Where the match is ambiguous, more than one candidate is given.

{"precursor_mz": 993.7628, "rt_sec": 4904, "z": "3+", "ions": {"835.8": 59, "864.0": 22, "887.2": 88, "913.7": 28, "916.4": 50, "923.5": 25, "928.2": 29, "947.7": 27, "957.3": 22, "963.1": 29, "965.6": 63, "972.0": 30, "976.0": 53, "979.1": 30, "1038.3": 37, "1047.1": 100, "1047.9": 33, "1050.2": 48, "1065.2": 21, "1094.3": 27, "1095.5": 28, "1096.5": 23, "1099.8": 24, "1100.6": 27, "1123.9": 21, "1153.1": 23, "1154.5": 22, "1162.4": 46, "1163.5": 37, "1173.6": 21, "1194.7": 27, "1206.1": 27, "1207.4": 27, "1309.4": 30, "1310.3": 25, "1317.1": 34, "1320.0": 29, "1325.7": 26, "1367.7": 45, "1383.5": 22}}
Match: TLDPDDMVYCGVYDNALDNDNYNLAR (confidence 0.90)
Formula: C126H187N33O47S2; Explained intensity: 46%; Residues the ladder does not order: T1-L2, P4-D6, M7-V8, G11-V12, Y13-A16, D18-L24, A25-R26
Assignments: 835.8 is y14²⁺ | 887.2 is b8 | 913.7 is y16²⁺ | 965.6 is y17²⁺ | 1047.1 is y18²⁺ | 1050.2 is b9 | 1094.3 is y9 | 1162.4 is y20²⁺ | 1207.4 is y10 | 1309.4 is b12 | 1310.3 is b12 isotope | 1325.7 is y23²⁺ | 1367.7 is b24²⁺ | 1383.5 is y24²⁺

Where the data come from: The peptides result from digestion with trypsin. Fragmentation method: CID. MS2 resolution: low (0.5 m/z tolerance).